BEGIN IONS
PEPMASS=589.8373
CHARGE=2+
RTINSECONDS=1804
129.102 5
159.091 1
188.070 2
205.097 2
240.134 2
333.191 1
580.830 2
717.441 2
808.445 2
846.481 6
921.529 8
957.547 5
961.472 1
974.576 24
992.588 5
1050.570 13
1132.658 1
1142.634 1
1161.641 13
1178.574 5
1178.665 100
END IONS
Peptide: KEIVRGYKW
Certainty: near certain
Modifications: none; Mass error: -0.6 ppm; Share of listed intensity explained: 82%; Protein match: 14 kDa phosphohistidine phosphatase (PHPT1, Q9NRX4)
Ion assignments:
205.097	y1+
333.191	y2+
808.445	y6+
921.529	y7+
1050.570	y8+
846.481	b7+
974.576	b8+
240.134	b2-H2O+
957.547	b8-NH3+
580.830	parent-H2O++
1178.665	parent+
159.091	imm(W)

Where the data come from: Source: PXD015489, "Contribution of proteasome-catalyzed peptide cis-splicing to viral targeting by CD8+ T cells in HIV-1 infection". The sample is from Homo sapiens. Experimental condition: strain: C8166; material: T cell line cells; treatment: HIV-1 IIIB infection; extract: HLA class I-bound peptides (W6/32 immunoprecipitation). The spectra come from peptides that were not subjected to protease digestion. Instrument | Orbitrap Fusion Lumos.